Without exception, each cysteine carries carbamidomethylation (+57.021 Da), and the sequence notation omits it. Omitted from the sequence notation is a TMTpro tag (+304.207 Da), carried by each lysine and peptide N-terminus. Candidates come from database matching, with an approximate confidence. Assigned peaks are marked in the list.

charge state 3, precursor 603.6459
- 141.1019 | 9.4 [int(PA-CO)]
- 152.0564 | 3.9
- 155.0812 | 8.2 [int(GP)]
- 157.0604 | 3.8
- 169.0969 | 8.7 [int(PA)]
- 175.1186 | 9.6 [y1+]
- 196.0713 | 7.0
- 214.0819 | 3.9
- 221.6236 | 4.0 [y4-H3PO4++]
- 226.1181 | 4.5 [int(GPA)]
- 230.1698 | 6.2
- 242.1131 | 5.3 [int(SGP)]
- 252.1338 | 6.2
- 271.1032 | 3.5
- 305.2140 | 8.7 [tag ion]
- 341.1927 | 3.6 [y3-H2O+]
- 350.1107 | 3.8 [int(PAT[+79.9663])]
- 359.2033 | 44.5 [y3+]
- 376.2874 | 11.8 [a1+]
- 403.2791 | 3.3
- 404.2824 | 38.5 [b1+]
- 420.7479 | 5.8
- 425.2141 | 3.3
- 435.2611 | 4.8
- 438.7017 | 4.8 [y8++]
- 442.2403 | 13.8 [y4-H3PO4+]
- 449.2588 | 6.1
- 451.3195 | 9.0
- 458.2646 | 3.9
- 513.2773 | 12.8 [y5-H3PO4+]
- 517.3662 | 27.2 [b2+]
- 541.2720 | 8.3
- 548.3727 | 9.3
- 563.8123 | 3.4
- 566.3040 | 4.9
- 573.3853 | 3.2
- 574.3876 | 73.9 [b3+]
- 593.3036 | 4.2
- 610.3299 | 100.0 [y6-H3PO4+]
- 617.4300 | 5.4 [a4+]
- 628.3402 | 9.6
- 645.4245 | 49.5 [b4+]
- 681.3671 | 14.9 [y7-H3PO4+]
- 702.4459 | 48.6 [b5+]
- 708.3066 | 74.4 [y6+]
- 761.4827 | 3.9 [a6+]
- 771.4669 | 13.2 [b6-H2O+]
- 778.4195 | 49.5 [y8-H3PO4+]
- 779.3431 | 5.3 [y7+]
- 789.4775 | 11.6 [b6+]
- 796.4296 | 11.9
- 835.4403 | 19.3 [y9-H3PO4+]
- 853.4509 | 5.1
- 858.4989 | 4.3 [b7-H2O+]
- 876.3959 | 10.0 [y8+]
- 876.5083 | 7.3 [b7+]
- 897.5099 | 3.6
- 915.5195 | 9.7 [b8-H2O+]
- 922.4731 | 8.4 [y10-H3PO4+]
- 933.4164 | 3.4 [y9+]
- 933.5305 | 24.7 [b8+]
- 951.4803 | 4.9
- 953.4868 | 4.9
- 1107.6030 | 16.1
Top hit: VLGAGSSGPAPAT[+79.9663]PSR
Chance of being right: 95%
Modified residues: phosphorylation on T13
Monoisotopic mass: 1807.9154 Da
Share of listed intensity explained: 83%
Bonds covered: 12 of 15
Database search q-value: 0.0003
Protein: Echinoderm microtubule-associated protein-like 3 (Eml3, Q8VC03)
Taxon: Mus musculus
Precursor neutral mass: 1807.916 Da

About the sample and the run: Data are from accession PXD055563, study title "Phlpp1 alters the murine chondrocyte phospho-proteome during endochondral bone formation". Sampled organism(s): Mus musculus. Recorded for this sample: material: chondrocytes; extract: phosphopeptide enriched (Fe-NTA); fraction: 02. Proteins were proteolysed with trypsin. Run on Orbitrap Fusion Lumos.